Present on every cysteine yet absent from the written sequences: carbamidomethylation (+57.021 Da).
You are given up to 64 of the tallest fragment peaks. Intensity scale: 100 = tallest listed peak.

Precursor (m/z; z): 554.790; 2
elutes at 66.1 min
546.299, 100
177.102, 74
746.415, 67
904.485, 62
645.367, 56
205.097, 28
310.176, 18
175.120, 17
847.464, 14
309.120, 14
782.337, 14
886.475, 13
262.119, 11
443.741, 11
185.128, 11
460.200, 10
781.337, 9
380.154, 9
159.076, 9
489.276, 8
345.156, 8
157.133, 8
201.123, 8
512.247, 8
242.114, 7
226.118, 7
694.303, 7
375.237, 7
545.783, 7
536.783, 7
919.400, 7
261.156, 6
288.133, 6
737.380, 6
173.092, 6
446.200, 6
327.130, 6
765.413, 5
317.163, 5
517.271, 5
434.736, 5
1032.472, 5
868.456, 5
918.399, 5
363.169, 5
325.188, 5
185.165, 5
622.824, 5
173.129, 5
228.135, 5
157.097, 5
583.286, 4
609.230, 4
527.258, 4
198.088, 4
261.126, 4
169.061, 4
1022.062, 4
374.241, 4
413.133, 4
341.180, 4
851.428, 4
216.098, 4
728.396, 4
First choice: GFGTTVGNSLR
Confidence: 99%
Elemental formula: C47H77N15O16 | Calculated monoisotopic mass: 1107.5673 Da | Matched intensity: 66% | Source protein: DNA-directed RNA polymerase subunit alpha (rpoA, O66483) | Protein positions: 31-41 | Organism: Aquifex aeolicus
Explained peaks:
y5 546.299
a2 177.102
y7 746.415
y9 904.485
y6 645.367
b2 205.097
y1 175.120
y8 847.464
y9-H2O 886.475
b3 262.119
y9-H2O++ 443.741
internal-GT 159.076
y4 489.276
b4-H2O 345.156
internal-TV 201.123
y3 375.237
precursor-H2O++ 545.783
b5-H2O 446.200
y10-H2O++ 517.271
b4 363.169
internal-TV-CO 173.129
internal-VG 157.097

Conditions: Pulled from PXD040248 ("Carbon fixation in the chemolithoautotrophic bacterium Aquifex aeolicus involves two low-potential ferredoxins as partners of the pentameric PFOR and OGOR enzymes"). This one is from Aquifex aeolicus. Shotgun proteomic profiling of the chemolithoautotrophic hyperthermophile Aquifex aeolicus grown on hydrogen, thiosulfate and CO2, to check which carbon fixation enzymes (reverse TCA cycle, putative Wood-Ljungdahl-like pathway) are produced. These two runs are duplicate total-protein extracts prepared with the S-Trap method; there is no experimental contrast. Sample details: strain: VF5; material: cells; medium: SME mineral medium with thiosulfate under H2/CO2; time: late exponential phase; extract: total protein extract (5% SDS), S-Trap digestion. Protease: trypsin. Peptides were fragmented with HCD and the spectra were recorded on Q Exactive.